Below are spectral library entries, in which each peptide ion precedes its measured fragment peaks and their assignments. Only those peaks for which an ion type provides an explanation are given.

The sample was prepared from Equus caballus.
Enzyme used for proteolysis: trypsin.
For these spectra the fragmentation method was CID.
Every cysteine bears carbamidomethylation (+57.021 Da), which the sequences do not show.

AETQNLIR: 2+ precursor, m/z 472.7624
86.0952 12 (immonium L/I)
101.0723 7 (immonium Q)
102.0550 13 (immonium E)
158.0919 14 (y1-NH3)
173.0932 35 (a2)
175.1182 12 (y1)
201.0872 60 (b2)
230.1135 12 (internal TQ)
288.2010 35 (y2)
302.1348 10 (b3)
363.7176 8 (y6-H2O++)
372.7230 36 (y6++)
401.2908 18 (y3)
463.7560 100 (precursor-H2O++)
515.3302 20 (y4)
544.2465 6 (b5)
643.3834 38 (y5)
657.3179 6 (b6)
727.4080 5 (y6-NH3)
744.4374 53 (y6)
855.4612 8 (y7-H2O)
Assignment confidence: 0.99